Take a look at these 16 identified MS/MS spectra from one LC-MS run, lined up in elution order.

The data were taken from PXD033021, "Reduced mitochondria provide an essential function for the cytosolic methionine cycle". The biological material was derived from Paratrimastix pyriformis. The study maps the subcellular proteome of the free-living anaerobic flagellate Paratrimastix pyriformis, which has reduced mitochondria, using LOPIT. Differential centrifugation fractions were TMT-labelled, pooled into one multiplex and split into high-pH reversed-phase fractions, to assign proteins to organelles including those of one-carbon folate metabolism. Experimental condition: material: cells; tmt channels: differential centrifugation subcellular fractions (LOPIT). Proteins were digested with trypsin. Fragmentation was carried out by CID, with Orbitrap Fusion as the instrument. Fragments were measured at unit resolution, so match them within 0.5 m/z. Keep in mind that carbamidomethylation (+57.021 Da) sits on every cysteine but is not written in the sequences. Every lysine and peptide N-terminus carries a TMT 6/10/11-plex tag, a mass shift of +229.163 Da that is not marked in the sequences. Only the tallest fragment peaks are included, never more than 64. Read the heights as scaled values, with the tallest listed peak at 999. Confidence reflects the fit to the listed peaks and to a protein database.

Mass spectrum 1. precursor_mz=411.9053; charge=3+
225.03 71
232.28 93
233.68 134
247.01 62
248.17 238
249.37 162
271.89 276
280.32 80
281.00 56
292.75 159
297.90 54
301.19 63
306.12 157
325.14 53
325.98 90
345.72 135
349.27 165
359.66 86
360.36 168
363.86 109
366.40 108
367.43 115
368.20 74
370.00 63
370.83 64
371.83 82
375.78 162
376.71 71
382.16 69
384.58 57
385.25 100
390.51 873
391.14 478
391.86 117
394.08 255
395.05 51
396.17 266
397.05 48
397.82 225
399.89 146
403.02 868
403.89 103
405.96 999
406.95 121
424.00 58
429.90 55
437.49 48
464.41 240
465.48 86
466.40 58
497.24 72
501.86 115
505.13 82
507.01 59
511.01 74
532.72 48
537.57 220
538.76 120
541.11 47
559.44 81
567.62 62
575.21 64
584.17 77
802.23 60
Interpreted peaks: y3 +ANR = 360.36; y6++ +LSH = 349.27; b1 +H = 367.43; b3 +VA = 537.57; b4++ +L = 325.98; parent-H2O+++ = 405.96
ID: HVALSHANR (strong, 90%)
Backbone bonds with an ion: 4 of 8

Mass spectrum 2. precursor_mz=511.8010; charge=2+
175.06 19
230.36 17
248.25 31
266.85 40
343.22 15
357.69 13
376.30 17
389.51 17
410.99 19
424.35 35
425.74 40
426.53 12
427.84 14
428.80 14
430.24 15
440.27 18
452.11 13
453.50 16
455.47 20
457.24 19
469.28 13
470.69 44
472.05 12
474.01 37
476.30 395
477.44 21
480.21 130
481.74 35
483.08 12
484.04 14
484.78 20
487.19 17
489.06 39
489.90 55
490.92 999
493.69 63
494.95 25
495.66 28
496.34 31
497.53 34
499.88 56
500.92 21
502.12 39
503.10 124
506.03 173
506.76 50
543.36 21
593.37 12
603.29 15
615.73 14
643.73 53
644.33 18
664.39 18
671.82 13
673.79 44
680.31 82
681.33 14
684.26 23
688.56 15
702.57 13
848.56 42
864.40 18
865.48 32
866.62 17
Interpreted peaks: y4 = 480.21; b3 +EAL = 543.36; b4 +H = 680.31; b6 +PA = 848.56; parent-H2O++ = 503.10; b4 isotope = 681.33
ID: EALHPAR (strong, 90%)
Backbone bonds with an ion: 3 of 6

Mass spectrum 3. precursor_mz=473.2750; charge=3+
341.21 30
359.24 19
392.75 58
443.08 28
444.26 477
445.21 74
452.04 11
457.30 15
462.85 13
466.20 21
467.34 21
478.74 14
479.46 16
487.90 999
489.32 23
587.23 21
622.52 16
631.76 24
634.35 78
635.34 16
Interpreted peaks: y4 = 466.20; y6 +PA = 634.35; y9++ +PSR = 487.90; b2 +VD = 444.26; b5++ +PSR = 392.75; b2 isotope = 445.21; y6 isotope = 635.34
ID: VDPSRPAPPPR (strong, 90%)
Backbone bonds with an ion: 3 of 10

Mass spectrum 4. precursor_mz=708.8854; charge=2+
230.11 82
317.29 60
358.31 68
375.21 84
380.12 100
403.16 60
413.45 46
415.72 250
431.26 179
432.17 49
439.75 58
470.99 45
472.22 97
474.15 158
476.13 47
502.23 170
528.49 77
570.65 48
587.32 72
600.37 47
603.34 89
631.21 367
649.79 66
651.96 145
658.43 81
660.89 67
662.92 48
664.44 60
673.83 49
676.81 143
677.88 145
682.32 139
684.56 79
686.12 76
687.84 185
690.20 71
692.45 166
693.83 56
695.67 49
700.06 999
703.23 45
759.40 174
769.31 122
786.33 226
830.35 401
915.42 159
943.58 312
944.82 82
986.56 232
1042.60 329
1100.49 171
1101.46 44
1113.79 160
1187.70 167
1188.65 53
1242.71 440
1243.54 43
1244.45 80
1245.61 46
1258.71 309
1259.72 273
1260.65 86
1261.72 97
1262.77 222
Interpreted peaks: y3 +AER = 375.21; y4 +V = 474.15; y5 +L = 587.32; y6 +A = 658.43; y7 +Q = 786.33; y8 +E = 915.42; y9 +A = 986.56; y10 +N = 1100.49; b1 +S = 317.29; b2 +N = 431.26; b3 +A = 502.23; b4 +E = 631.21; b5 +Q = 759.40; b6 +A = 830.35; b7 +L = 943.58; b8 +V = 1042.60; b9 +A = 1113.79; b10 +E = 1242.71; y7-NH3 = 769.31; a2 = 403.16; a4 = 603.34; parent-H2O++ = 700.06; b2 isotope = 432.17; y10 isotope = 1101.46; b10 isotope = 1243.54
ID: SNAEQALVAER (very strong, 99%)
Backbone bonds with an ion: 10 of 10

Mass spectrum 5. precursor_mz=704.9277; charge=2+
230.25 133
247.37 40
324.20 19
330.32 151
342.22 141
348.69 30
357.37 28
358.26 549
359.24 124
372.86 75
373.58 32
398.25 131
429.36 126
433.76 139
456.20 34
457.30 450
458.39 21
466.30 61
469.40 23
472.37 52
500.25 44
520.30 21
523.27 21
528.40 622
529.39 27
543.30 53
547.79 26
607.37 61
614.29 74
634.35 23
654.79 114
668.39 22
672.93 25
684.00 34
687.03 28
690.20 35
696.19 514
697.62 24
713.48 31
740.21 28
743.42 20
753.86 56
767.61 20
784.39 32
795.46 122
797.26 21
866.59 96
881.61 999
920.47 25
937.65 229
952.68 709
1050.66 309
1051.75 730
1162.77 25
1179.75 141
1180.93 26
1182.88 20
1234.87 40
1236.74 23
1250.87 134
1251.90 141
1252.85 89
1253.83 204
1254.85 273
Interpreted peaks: y3 +PSR = 359.24; y4 +L = 472.37; y5 +A = 543.30; y7 +VA = 713.48; y7++ = 357.37; y9 +PA = 881.61; y10 +A = 952.68; y11 +V = 1051.75; b1 +Q = 358.26; b2 +V = 457.30; b3 +A = 528.40; b6 +PAV = 795.46; b7 +A = 866.59; b8 +A = 937.65; b9 +L = 1050.66; b11 +PS = 1234.87; y3-NH3 = 342.22; b4-H2O = 607.37; a1 = 330.32; a2 = 429.36; a5 = 668.39; parent-H2O++ = 696.19; b2 isotope = 458.39; b3 isotope = 529.39
ID: QVAPAVAALPSR (very strong, 99%)
Backbone bonds with an ion: 9 of 11

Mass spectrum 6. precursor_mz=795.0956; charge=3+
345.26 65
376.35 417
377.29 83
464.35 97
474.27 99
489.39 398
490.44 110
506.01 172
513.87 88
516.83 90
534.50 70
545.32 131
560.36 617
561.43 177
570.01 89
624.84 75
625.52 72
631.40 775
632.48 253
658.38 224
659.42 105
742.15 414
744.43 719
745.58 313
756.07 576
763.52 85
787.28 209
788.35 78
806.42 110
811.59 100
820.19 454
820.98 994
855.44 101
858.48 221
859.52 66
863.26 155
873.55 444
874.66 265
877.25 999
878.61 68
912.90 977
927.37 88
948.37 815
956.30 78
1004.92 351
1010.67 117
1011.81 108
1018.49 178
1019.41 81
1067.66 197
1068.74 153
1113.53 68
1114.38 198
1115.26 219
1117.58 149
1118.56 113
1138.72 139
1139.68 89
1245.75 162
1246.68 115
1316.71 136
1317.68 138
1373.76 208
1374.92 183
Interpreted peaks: y1 +K = 376.35; y2 +I = 489.39; y3 +A = 560.36; y4 +A = 631.40; y5 +L = 744.43; y6 +E = 873.55; y7 +H = 1010.67; y7++ = 506.01; y8 +G = 1067.66; y8++ = 534.50; y9 +A = 1138.72; y9++ = 570.01; y12++ +CVQ = 763.52; b1 +D = 345.26; b2 +E = 474.27; b3 +A = 545.32; b4 +L = 658.38; b5 +E = 787.28; b6 +A = 858.48; b7 +C = 1018.49; b8 +V = 1117.58; b9 +Q = 1245.75; b10 +A = 1316.71; b11 +G = 1373.76; b12++ +H = 756.07; b13++ +E = 820.19; b14++ +L = 877.25; b15++ +A = 912.90; b16++ +A = 948.37; b17++ +I = 1004.92; y10-H2O++ = 624.84; b13-H2O++ = 811.59; y1 isotope = 377.29; y2 isotope = 490.44; y3 isotope = 561.43; y4 isotope = 632.48; b4 isotope = 659.42; y5 isotope = 745.58; b5 isotope = 788.35; b6 isotope = 859.52; y6 isotope = 874.66; b7 isotope = 1019.41; y8 isotope = 1068.74; b8 isotope = 1118.56; y9 isotope = 1139.68; b9 isotope = 1246.68; b10 isotope = 1317.68; b11 isotope = 1374.92
ID: DEALEACVQAGHELAAIK (very strong, 99%)
Backbone bonds with an ion: 17 of 17

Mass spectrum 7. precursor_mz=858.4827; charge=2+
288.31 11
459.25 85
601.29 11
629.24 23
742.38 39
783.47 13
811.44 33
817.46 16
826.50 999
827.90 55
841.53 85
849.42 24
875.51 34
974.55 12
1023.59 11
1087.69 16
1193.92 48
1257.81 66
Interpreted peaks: y2 +LR = 288.31; y7 = 875.51; y8 +V = 974.55; y9 +L = 1087.69; y11 +GI = 1257.81; b3 +GGD = 459.25; b6 +GIL = 742.38; b7 +V = 841.53; parent-H2O++ = 849.42
ID: GGDGILVPTIM(+15.99)ELR (strong, 90%)
Backbone bonds with an ion: 5 of 13

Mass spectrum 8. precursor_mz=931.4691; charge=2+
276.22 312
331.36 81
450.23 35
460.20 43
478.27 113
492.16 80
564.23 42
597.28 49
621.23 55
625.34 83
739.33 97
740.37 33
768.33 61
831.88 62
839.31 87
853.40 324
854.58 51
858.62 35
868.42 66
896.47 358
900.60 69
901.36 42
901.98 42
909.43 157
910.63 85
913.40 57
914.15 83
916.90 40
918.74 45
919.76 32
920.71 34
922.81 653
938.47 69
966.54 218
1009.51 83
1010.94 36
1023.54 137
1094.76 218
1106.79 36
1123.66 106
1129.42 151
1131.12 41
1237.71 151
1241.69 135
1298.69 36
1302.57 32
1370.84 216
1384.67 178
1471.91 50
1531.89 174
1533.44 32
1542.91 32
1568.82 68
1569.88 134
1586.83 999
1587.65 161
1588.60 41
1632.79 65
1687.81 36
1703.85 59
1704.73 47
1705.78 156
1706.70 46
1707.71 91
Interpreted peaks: y2 +TR = 276.22; y4 +TD = 492.16; y5 +E = 621.23; y6 +F = 768.33; y7 +A = 839.31; y8 +G = 896.47; y9 +I = 1009.51; y10 +N = 1123.66; y11 +N = 1237.71; y12 +F = 1384.67; y13 +F = 1531.89; b1 +T = 331.36; b2 +F = 478.27; b3 +F = 625.34; b4 +N = 739.33; b5 +N = 853.40; b6 +I = 966.54; b7 +G = 1023.54; b8 +A = 1094.76; b9 +F = 1241.69; b10 +E = 1370.84; b11 +T = 1471.91; b12 +D = 1586.83; b13 +T = 1687.81; b2-H2O = 460.20; b12-H2O = 1568.82; b12-NH3 = 1569.88; a2 = 450.23; a3 = 597.28; a6 = 938.47; parent-H2O++ = 922.81; b4 isotope = 740.37; b5 isotope = 854.58; b12 isotope = 1587.65
ID: TFFNNIGAFETDTR (very strong, 99%)
Backbone bonds with an ion: 13 of 13

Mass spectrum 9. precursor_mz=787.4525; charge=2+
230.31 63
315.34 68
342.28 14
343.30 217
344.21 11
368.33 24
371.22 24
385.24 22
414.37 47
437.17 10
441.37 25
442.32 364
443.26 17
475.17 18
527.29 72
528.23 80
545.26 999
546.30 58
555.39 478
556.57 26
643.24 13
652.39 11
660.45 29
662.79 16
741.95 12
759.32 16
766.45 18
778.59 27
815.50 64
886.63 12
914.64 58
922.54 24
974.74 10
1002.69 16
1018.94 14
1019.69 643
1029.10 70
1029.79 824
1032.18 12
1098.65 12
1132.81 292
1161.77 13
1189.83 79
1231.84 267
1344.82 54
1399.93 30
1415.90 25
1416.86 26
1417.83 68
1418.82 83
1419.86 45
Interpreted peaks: y3 +PIR = 385.24; y4 +C = 545.26; y5 +D = 660.45; y7 +YV = 922.54; y8 +P = 1019.69; y9 +L = 1132.81; y10 +V = 1231.84; b1 +L = 343.30; b2 +V = 442.32; b3 +L = 555.39; b5 +PY = 815.50; b6 +V = 914.64; b7 +D = 1029.79; b8 +C = 1189.83; b10 +PI = 1399.93; y3-NH3 = 368.33; y4-NH3 = 528.23; a1 = 315.34; a2 = 414.37; parent-H2O++ = 778.59; b2 isotope = 443.26; y4 isotope = 546.30; b3 isotope = 556.57
ID: LVLPYVDCPIR (very strong, 99%)
Backbone bonds with an ion: 9 of 10

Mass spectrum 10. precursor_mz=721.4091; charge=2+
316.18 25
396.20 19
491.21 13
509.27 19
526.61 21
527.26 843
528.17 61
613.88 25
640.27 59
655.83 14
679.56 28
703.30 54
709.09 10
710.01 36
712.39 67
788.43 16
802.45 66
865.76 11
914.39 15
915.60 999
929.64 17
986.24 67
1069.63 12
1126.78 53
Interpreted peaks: y3 +PSI = 316.18; y6 +PGG = 527.26; y7 +L = 640.27; b5 = 703.30; b6 +V = 802.45; b7 +L = 915.60; b9 +PG = 1069.63; b10 +G = 1126.78; y6-H2O = 509.27; parent-H2O++ = 712.39; y6 isotope = 528.17
ID: IASSDVLPGGPSI (strong, 90%)
Backbone bonds with an ion: 5 of 12

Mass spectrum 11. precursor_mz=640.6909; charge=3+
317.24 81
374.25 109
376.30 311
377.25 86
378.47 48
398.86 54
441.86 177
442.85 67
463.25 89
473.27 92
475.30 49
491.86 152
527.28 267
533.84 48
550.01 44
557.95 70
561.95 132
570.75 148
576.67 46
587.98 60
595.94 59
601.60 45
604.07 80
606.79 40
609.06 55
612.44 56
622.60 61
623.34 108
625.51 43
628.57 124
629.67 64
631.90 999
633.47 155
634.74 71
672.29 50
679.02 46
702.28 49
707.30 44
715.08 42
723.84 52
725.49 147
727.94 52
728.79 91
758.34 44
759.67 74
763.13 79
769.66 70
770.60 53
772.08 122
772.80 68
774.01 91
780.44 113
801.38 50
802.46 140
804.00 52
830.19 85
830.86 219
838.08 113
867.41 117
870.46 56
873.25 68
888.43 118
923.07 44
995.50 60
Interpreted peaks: y3 +AAR = 317.24; y4 +G = 374.25; y5 +V = 473.27; y6 +C = 633.47; y7 +F = 780.44; y8 +S = 867.41; y10 +GA = 995.50; b4 = 612.44; b5 +L = 725.49; b8++ +AEG = 491.86; b9++ +A = 527.28; b10++ +S = 570.75; b13++ +FCV = 774.01; b14++ +G = 802.46; b15++ +A = 838.08; b10-H2O++ = 561.95
ID: AVVLLAEGASFCVGAAR (strong, 90%)
Backbone bonds with an ion: 11 of 16

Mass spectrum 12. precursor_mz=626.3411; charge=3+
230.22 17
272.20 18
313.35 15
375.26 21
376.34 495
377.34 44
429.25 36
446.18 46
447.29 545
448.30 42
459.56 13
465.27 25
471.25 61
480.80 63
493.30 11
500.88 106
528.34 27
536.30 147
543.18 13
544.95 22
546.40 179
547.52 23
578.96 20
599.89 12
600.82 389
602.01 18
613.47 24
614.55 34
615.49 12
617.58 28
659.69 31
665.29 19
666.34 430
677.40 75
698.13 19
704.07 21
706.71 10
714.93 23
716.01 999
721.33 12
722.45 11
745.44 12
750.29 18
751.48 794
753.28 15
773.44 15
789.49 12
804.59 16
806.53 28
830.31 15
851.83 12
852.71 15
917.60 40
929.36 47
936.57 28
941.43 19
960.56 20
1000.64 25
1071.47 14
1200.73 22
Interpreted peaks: y1 +K = 376.34; y2 +A = 447.29; y3 +V = 546.40; y4 +M = 677.40; y5 +E = 806.53; y10++ = 617.58; b6 = 929.36; b6++ = 465.27; b7 +A = 1000.64; b7++ = 500.88; b8++ +A = 536.30; b9 +E = 1200.73; b9++ = 600.82; b10++ +M = 666.34; b11++ +V = 716.01; b12++ +A = 751.48; y2-H2O = 429.25; y3-H2O = 528.34; y1 isotope = 377.34; y2 isotope = 448.30; y3 isotope = 547.52
ID: MPWEGVAAEMVAK (very strong, 99%)
Backbone bonds with an ion: 8 of 12

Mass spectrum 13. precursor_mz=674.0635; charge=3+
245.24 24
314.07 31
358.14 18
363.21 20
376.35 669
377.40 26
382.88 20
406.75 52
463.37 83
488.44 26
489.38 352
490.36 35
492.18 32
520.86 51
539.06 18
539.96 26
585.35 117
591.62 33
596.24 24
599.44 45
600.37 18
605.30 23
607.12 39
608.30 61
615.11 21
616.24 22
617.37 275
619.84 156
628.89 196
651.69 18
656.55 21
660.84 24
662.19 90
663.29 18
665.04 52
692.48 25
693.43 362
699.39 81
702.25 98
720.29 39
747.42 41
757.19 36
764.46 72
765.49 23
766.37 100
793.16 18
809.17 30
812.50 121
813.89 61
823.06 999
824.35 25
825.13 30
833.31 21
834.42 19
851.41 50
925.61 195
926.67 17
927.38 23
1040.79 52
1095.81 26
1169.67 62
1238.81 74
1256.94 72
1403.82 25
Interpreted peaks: y1 +K = 376.35; y2 +L = 489.38; y2++ = 245.24; y3 +Q = 617.37; y4 +F = 764.46; y5 +S = 851.41; b4 = 699.39; b5 +L = 812.50; b6 +L = 925.61; b6++ = 463.37; b7++ +D = 520.86; b8 +E = 1169.67; b8++ = 585.35; b9++ +S = 628.89; b10 +F = 1403.82; b10++ = 702.25; b12++ +QL = 823.06; y3-H2O = 599.44; y4-NH3 = 747.42; b9-H2O++ = 619.84; b10-H2O++ = 693.43; y1 isotope = 377.40; y2 isotope = 490.36; y3-H2O isotope = 600.37; y4 isotope = 765.49; b6 isotope = 926.67
ID: LENILLDESFQLK (very strong, 99%)
Backbone bonds with an ion: 9 of 12

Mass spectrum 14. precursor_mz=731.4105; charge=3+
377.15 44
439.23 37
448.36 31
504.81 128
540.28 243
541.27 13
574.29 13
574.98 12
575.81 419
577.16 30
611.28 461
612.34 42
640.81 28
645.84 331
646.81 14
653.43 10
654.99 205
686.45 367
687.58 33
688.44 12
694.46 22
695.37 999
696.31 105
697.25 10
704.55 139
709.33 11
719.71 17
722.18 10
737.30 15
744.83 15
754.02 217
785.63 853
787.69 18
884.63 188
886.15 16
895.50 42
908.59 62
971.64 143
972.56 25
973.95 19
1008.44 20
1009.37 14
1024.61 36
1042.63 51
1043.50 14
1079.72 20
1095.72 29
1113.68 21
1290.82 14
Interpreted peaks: y3 +MAR = 377.15; y6 +PLV = 686.45; y7 +V = 785.63; y8 +V = 884.63; y9 +S = 971.64; y10 +A = 1042.63; y11 +A = 1113.68; b6 = 895.50; b6++ = 448.36; b7 +L = 1008.44; b7++ = 504.81; b8 +A = 1079.72; b8++ = 540.28; b9++ +A = 575.81; b10++ +A = 611.28; b11++ +S = 654.99; b12++ +V = 704.55; b13++ +V = 754.02; b16++ +PLV = 908.59; y10-H2O = 1024.61; y11-H2O = 1095.72; b11-H2O++ = 645.84; b12-H2O++ = 695.37; y6 isotope = 687.58; y9 isotope = 972.56; b7 isotope = 1009.37; y10 isotope = 1043.50
ID: YALCSALAAASVVPLVMAR (very strong, 99%)
Backbone bonds with an ion: 9 of 18

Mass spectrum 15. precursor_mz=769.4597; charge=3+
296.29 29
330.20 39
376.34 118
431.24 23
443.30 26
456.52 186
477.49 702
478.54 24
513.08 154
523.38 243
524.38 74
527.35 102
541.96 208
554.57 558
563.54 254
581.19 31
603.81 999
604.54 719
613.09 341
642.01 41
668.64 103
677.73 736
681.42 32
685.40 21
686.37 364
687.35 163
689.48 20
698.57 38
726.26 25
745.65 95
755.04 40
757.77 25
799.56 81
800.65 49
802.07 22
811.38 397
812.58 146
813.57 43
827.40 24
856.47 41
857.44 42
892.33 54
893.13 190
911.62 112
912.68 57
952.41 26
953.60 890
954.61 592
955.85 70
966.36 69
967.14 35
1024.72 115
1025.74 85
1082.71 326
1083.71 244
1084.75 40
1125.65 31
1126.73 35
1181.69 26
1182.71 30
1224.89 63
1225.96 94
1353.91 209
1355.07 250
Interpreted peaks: y1 +K = 376.34; y2 +F = 523.38; y3 +Y = 686.37; y4 +I = 799.56; y5 +G = 856.47; y6 +P = 953.60; y6++ = 477.49; y7 +E = 1082.71; y7++ = 541.96; y8 +V = 1181.69; y9++ +T = 642.01; y10++ +L = 698.57; b3 +ILA = 527.35; b5 +PG = 681.42; b7 +MV = 911.62; b8 +L = 1024.72; b8++ = 513.08; b9 +T = 1125.65; b9++ = 563.54; b10 +V = 1224.89; b10++ = 613.09; b11 +E = 1353.91; b11++ = 677.73; b14++ +PGI = 811.38; y10-H2O++ = 689.48; b9-H2O++ = 554.57; b10-H2O++ = 603.81; b11-H2O++ = 668.64; b13-H2O++ = 745.65; b14-H2O++ = 802.07; b2 or b7++ = 456.52; y2 isotope = 524.38; y3 isotope = 687.35; y4 isotope = 800.65; b7 isotope = 912.68; y6 isotope = 954.61; b8 isotope = 1025.74; y7 isotope = 1083.71
ID: ILAPGMVLTVEPGIYFK (very strong, 99%)
Backbone bonds with an ion: 12 of 16

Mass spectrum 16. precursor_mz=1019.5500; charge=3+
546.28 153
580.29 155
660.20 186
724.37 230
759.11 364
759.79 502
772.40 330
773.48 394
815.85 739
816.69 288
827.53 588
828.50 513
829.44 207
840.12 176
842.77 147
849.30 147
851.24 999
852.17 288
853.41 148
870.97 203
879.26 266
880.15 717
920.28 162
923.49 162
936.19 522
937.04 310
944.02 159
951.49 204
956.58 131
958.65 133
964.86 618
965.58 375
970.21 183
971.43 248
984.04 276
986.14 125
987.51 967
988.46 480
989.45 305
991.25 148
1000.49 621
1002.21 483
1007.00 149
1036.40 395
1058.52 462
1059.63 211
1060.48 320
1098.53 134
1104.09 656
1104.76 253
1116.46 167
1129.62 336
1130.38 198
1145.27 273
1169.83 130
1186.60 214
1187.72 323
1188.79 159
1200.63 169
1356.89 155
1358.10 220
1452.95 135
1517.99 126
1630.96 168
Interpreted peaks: y4 = 546.28; y7 +PAL = 827.53; y8 +C = 987.51; y9 +A = 1058.52; y10 +A = 1129.62; y11 +G = 1186.60; b6 = 772.40; b14++ = 759.11; b15++ +L = 815.85; b16++ +A = 851.24; b18++ +GL = 936.19; b19++ +G = 964.86; b20++ +A = 1000.49; y24-H2O++ = 1169.83; b20-H2O++ = 991.25; y8 isotope = 988.46; y9 isotope = 1059.63
ID: SVTLAAPAAFTDAALAGLGAACPALEEIR (strong, 90%)
Backbone bonds with an ion: 10 of 28